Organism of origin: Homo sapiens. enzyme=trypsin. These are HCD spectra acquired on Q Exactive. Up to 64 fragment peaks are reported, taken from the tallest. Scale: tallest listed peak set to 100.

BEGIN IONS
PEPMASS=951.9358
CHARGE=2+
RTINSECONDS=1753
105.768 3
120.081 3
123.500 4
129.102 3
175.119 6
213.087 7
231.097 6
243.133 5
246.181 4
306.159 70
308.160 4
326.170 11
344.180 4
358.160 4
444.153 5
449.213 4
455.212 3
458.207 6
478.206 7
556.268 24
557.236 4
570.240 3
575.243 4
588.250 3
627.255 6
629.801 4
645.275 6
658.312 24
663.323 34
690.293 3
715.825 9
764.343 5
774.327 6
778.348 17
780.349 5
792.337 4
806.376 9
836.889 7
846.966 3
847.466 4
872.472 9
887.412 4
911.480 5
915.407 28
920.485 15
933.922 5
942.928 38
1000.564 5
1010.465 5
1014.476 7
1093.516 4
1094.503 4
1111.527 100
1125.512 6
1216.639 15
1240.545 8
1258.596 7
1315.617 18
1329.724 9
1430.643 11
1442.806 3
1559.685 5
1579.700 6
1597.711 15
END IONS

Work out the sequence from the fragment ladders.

The precursor, m/z 951.9358 with charge state 2+, has neutral mass 1901.857 Da.

The y ladder begins at 19.018 (water plus a proton) and is read from the C-terminus:
y1 175.119: +156.101 = R
y2 306.159: +131.040 = M
y4 478.206: +172.047 = maybe D + G; order not shown
y6 663.323: +185.117 = maybe G + K; order not shown
y7 778.348: +115.025 = D
y8 915.407: +137.059 = H
y9 1014.476: +99.069 = V
y10 1111.527: +97.051 = P
y11 1258.596: +147.069 = F
y12 1315.617: +57.021 = G
y13 1430.643: +115.026 = D
y14 1559.685: +129.042 = E
MH+ exceeds the last y ion by 343.18, corresponding to a stretch of undetermined residues

The b-ion series, read from the N-terminus, with a start of 1.007 (one proton):
b2 231.097: +230.090 = maybe E + T, or M + V; order not shown
b3 344.180: +113.083 = L/I
b5 588.250: +244.070 = maybe D + E, or M(+15.99) + P; order not shown
b6 645.275: +57.025 = G
b7 792.337: +147.062 = F
b(n) 1125.512: +333.175 = a stretch of undetermined residues
b(n) 1240.545: +115.033 = D
b(n) 1597.711: +357.166 = a stretch of undetermined residues
Step from the last b ion to MH+ less water: 287.14 = maybe M + R, or T + W; order not shown

Putting the steps together: <230.090>LEDGFPVHD<185.117><172.047>MR. This is not a full sequence. I and L are not distinguished.

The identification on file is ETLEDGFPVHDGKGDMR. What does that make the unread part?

230.090 = ET (calculated 230.090)
185.117 = GK (calculated 185.116)
172.047 = GD (calculated 172.048)
Calculated mass 1901.858 Da; observed 1901.857 Da.

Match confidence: 99%
Annotated peaks: 120.081 [F immonium], 175.119 [y1], 213.087 [b2-18], 231.097 [b2], 243.133 [internal-LE], 306.159 [y2], 326.170 [b3-18], 344.180 [b3], 358.160 [internal-LED], 449.213 [internal-PVHD], 455.212 [b4-18], 458.207 [y8(2+)], 478.206 [y4], 556.268 [y10(2+)], 570.240 [b5-18], 588.250 [b5], 627.255 [b6-18], 629.801 [y11(2+)], 645.275 [b6], 658.312 [y12(2+)], 663.323 [y6], 715.825 [y13(2+)], 764.343 [a7], 774.327 [b7-18], 778.348 [y7], 780.349 [y14(2+)], 792.337 [b7], 836.889 [y15(2+)], 887.412 [y16(2+)], 915.407 [y8], 942.928 [precursor-18(2+)], 1014.476 [y9], 1093.516 [y10-18], 1094.503 [y10-17], 1111.527 [y10], 1125.512 [b10], 1240.545 [b11], 1258.596 [y11], 1315.617 [y12], 1430.643 [y13], 1559.685 [y14], 1579.700 [b15-18], 1597.711 [b15]
Another precursor seems to contribute: EGM[+15.9949]QLISEKPETEAVVK/2 at m/z 952.49, with 246.181 [y2], 872.472 [y8], 1000.564 [y9], 1216.639 [y11], 1329.724 [y12], 1442.806 [y13]